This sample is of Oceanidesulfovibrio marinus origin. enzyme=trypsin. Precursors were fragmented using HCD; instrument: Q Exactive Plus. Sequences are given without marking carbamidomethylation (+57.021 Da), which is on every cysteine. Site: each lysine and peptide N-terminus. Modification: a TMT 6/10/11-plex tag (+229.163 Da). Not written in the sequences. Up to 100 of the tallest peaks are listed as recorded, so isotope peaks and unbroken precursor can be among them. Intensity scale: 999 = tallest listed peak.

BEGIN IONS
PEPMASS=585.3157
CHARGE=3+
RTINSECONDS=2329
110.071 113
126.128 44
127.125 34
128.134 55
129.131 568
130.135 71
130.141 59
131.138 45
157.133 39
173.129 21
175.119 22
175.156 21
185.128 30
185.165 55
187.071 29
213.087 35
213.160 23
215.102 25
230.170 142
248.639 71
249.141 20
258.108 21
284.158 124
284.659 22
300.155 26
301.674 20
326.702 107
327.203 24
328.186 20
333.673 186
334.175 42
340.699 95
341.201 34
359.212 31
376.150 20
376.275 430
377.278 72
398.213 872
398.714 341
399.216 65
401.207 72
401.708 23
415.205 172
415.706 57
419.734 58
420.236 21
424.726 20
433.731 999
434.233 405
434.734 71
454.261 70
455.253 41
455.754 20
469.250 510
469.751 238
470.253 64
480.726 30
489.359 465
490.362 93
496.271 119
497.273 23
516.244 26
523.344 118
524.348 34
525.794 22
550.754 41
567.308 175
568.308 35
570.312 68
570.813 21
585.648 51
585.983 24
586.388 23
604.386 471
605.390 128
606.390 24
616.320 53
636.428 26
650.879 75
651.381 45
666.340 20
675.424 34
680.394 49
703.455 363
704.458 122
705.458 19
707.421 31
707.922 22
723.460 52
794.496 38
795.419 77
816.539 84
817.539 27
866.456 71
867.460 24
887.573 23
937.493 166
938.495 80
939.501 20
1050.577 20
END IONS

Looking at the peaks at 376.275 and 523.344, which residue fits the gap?
Measured gap 147.069 versus residue mass 147.068: a match to phenylalanine (F).

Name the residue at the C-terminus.
Lysine, symbol K.

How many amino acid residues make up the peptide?
Residues: 11.

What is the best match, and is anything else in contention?
  SHPDYMASLFK (confidence 0.99)

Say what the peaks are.
y1 376.28
y2 523.34
y3 636.43
y4 723.46
y5 794.50
y9^3+ 434.23
b2 454.26
b4 666.34
b4^2+ 333.67
b5^2+ 415.21
b6^2+ 480.73
b7^2+ 516.24
b8-H2O^2+ 550.75
imm(H) 110.07
cleaved tag 230.17
tag reporter 126.13
tag reporter 127.13
tag reporter 128.13
tag reporter 129.13
tag reporter 130.14
tag reporter 130.14
tag reporter 131.14
b4^2+ M+1 334.18
y1 M+1 377.28
b5^2+ M+1 415.71
y2 M+1 524.35